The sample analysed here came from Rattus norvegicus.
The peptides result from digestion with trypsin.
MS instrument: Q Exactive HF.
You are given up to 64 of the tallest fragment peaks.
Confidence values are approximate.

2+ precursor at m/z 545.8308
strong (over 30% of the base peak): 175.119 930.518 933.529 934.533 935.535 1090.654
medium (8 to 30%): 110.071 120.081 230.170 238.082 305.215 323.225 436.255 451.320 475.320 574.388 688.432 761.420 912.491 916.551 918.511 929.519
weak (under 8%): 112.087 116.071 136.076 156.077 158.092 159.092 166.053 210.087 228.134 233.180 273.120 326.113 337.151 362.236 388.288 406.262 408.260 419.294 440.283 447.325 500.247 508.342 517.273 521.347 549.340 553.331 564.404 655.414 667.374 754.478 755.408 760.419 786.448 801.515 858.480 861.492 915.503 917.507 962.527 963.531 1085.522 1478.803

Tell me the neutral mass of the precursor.
M = (m/z − 1.00728) × 2 = 1089.647 Da.

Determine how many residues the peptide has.
Residue count: 7.

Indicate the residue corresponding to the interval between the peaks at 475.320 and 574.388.
The difference is 99.068, which corresponds to valine (V), residue mass 99.068.

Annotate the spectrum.
175.119: y1
517.273: y4
362.236: b1
475.320: b2
574.388: b3
688.432: b4
801.515: b5
916.551: b6
158.092: y1-NH3
273.120: y2-NH3
500.247: y4-NH3
447.325: a2
1090.654: precursor
112.087: imm(R-NH3)
305.215: cleaved tag

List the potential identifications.
(tmtpro)-GLVNLDR
How sure: 0.99
Also possible: none in contention

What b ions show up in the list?
b1, b2, b3, b4, b5 and b6.

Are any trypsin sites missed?
Zero missed sites.